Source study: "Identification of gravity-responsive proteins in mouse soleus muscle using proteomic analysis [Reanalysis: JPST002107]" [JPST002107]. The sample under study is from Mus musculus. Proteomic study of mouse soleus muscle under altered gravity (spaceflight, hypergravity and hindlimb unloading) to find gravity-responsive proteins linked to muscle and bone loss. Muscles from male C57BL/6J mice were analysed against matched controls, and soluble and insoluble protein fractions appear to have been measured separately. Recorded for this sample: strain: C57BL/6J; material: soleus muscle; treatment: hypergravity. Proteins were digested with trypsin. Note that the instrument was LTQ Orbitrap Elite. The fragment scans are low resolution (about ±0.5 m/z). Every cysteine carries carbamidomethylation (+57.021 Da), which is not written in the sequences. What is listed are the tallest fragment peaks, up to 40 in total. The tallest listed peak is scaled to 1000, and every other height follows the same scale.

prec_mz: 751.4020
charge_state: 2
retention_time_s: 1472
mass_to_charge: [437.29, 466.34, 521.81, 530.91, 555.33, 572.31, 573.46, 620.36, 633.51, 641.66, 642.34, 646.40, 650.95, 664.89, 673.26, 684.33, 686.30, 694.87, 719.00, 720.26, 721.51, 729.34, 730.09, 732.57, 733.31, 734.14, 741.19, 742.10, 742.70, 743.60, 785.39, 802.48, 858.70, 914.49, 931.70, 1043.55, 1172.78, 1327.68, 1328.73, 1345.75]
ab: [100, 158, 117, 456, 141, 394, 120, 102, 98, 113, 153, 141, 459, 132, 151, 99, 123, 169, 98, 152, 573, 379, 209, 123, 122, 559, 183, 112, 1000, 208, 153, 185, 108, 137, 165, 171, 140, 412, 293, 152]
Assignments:
  742.70 precursor-H2O^2+
  530.91 y8^2+
  1327.68 b11
  572.31 y4
  1328.73 b11 M+1
  802.48 y6
  1043.55 y8-NH3
  694.87 y11^2+
  931.70 y7
  466.34 y7^2+
  785.39 y6-NH3
  555.33 y4-NH3
  914.49 y7-NH3
  573.46 y4 M+1
  684.33 y5-NH3
Hits:
1. LAQEEETEKLRR (confidence 99%)
Precursor mass error: -0.1 ppm; Intensity explained: 46%; Protein match: Ankyrin repeat domain-containing protein 2 (Ankrd2, Q9WV06); Taxon: Mus musculus